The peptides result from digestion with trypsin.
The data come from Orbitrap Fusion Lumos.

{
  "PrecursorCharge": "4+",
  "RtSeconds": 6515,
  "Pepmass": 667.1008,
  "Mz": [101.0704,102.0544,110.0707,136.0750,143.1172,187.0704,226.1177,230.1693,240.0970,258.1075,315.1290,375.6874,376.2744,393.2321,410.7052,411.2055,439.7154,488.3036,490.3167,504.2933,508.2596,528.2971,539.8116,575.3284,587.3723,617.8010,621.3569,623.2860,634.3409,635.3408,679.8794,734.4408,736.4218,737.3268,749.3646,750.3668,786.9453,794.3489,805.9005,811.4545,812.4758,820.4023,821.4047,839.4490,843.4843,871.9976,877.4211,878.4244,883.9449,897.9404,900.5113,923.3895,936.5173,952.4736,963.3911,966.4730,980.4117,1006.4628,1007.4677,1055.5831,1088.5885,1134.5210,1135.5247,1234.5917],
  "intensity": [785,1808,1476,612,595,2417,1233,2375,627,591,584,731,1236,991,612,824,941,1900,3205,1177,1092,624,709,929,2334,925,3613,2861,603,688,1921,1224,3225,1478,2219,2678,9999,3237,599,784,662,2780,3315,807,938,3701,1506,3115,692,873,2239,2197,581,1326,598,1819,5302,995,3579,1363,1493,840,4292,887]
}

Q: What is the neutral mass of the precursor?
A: 2664.374 Da, from (m/z − 1.00728) × 4.

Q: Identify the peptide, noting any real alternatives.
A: [TMT6plex]-YDDNGEGITLFRPSHLMNK[TMT6plex]
Confidence: firm, 99%

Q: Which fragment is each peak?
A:
* 786.9453 = y11^2+
* 980.4117 = b7
* 871.9976 = y13^2+
* 621.3569 = y3
* 794.3489 = b5
* 736.4218 = y10^2+
* 490.3167 = y2
* 623.2860 = b3
* 187.0704 = int(GE)
* 230.1693 = tag ion
* 923.3895 = b6
* 679.8794 = y9^2+
* 966.4730 = b15^2+
* 102.0544 = imm. E
* 737.3268 = b4
* 110.0707 = imm. H
* 1055.5831 = y7
* 376.2744 = y1
* 734.4408 = y4
* 508.2596 = b2
* 393.2321 = b1
* 843.4843 = y12^2+
* 897.9404 = b14^2+
* 528.2971 = y7^2+
* 136.0750 = imm. Y
* 805.9005 = b12^2+
* 963.3911 = b7-NH3
* 936.5173 = y14^2+

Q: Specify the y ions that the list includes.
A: y1, y2, y3, y4, y7, y9, y10, y11, y12, y13 and y14.